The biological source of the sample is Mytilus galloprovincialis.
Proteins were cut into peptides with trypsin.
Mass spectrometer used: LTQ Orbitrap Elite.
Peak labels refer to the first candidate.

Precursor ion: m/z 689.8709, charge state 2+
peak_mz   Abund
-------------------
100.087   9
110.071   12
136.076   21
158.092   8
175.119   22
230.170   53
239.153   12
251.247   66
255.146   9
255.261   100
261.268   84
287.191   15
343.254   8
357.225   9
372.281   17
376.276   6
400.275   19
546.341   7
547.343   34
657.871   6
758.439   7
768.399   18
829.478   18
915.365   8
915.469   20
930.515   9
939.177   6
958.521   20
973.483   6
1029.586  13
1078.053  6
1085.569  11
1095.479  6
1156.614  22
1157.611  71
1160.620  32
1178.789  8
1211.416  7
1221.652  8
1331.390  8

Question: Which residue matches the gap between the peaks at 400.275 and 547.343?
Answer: The peaks are 147.068 apart, matching phenylalanine (F) with residue mass 147.068.

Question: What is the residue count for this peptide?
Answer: 10 residues.

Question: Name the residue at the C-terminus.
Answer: That is arginine (R).

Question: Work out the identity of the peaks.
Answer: y1 at 175.119; b1 at 287.191; b2 at 400.275; b3 at 547.343; b5 at 758.439; b6 at 829.478; b7 at 958.521; y1-NH3 at 158.092; y3-CH4SO at 357.225; y7-CH4SO at 768.399; y8-CH4SO at 915.469; a2 at 372.281; prec-CH4SO++ at 657.871; intact tag at 230.170

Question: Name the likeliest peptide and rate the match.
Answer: (tmt)-GIFPNAEVM(ox)R - almost certain, 99%

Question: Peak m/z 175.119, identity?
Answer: m/z 175.119, ion y1, the last residue (R), charge 1+.